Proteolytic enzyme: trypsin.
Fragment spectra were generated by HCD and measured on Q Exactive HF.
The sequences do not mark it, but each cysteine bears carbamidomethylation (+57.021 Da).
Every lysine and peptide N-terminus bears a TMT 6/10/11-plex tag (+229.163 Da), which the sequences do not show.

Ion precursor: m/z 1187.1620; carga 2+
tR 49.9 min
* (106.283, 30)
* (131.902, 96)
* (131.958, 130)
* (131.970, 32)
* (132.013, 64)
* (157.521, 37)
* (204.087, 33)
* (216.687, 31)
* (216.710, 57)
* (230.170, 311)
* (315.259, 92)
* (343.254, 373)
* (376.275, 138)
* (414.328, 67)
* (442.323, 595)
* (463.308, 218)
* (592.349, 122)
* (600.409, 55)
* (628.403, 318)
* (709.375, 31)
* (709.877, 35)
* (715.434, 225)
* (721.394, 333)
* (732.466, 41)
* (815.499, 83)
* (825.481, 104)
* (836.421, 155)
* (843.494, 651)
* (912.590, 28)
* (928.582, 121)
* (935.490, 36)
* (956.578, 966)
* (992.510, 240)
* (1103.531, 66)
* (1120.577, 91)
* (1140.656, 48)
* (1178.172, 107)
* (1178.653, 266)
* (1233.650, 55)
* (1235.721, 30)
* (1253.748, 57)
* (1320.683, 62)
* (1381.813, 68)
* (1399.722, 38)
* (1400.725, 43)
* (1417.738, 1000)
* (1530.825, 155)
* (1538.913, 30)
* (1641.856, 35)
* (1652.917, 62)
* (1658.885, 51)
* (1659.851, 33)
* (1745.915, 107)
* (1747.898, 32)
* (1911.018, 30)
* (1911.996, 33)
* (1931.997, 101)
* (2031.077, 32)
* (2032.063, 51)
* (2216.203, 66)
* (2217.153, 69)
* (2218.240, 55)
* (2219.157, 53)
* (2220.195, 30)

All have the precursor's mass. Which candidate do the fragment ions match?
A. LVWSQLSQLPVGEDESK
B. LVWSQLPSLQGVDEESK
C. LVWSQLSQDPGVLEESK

The answer is B, LVWSQLPSLQGVDEESK.

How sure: firm, 99%
Annotated peaks: 376.275: y1; 463.308: y2; 592.349: y3; 721.394: y4; 836.421: y5; 935.490: y6; 992.510: y7; 1120.577: y8; 1233.650: y9; 1320.683: y10; 1417.738: y11; 709.375: y11++; 1530.825: y12; 1658.885: y13; 1745.915: y14; 1931.997: y15; 2031.077: y16; 343.254: b1; 442.323: b2; 628.403: b3; 715.434: b4; 843.494: b5; 956.578: b6; 1140.656: b8; 1253.748: b9; 1381.813: b10; 1652.917: b13; 1911.018: b15; 1399.722: y11-H2O; 1400.725: y11-NH3; 1641.856: y13-NH3; 825.481: b5-H2O; 315.259: a1; 414.328: a2; 600.409: a3; 815.499: a5; 928.582: a6; 1178.653: p-NH3++; 230.170: tag ion; 709.877: y11++ isotope